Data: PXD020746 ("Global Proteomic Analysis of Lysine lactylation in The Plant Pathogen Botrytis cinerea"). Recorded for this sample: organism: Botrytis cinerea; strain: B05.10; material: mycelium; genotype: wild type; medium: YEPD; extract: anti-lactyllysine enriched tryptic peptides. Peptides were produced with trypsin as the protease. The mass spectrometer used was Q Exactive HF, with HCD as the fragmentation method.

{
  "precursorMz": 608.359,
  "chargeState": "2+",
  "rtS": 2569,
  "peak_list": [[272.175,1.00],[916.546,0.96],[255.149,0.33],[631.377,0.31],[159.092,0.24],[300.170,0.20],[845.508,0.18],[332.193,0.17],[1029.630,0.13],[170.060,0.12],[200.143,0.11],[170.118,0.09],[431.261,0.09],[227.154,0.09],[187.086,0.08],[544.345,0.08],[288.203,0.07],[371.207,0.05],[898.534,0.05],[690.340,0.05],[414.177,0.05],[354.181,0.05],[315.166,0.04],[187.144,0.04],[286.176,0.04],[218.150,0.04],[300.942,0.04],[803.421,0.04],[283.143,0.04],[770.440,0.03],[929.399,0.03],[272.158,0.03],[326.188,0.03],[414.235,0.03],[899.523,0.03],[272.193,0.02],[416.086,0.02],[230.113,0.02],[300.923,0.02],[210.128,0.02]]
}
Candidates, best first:
#1 WIAK[hydroxyisobutyryl]SLVNAK 0.90
Mods: hydroxyisobutyrylation on K4
Formula: C57H94N14O15
Intensity explained: 72%
Bonds covered: 8 of 9
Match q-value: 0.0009
Order not shown by the fragments: A9-K10
Annotated peaks:
mz,ion
159.092,Imm-W
218.150,y2
272.175,a2
286.176,int. AK[hydroxyisobutyryl]
300.170,b2
315.166,y3-NH3
332.193,y3
371.207,b3
414.235,y4-NH3
431.261,y4
544.345,y5
631.377,y6
845.508,y7
898.534,y8-H2O
899.523,y8-NH3
916.546,y8
1029.630,y9